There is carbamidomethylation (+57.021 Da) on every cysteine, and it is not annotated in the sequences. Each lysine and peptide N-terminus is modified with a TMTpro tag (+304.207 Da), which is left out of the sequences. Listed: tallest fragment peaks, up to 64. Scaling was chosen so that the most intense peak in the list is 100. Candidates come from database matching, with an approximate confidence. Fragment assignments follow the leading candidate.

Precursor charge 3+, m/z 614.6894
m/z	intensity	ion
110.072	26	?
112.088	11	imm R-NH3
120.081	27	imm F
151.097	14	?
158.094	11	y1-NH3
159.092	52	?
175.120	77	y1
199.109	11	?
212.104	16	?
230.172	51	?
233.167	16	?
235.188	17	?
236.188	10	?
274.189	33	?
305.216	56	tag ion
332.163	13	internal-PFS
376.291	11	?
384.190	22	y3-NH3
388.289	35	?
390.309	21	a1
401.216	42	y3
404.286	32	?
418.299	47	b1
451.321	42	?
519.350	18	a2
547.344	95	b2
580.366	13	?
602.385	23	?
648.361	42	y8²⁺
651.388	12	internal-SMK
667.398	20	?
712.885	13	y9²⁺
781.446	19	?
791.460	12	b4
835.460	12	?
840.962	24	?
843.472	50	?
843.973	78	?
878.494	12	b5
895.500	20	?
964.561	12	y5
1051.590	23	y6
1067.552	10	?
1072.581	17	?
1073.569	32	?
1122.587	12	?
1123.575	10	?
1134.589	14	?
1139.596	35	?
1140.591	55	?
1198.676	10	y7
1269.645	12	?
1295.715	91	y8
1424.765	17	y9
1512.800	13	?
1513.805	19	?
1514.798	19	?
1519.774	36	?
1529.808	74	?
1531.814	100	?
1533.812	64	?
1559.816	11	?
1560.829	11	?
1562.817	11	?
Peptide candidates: {"LEPFSMKPER": "very high, 99%"}
Mods: only the fixed ones
Precursor error: +5.3 ppm
Intensity explained: 37%
From protein: BLOC-1-related complex subunit 5 (Borcs5, Q9D920)
Location: 183-192
Taxon: Mus musculus
Stretches of unproven order: M6-K7, P8-E9

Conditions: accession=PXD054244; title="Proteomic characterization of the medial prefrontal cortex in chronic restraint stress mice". Species: Mus musculus. Recorded for this sample: material: medial prefrontal cortex. Peptides were produced with trypsin as the protease. The experiment used Orbitrap Fusion Lumos as its mass spectrometer.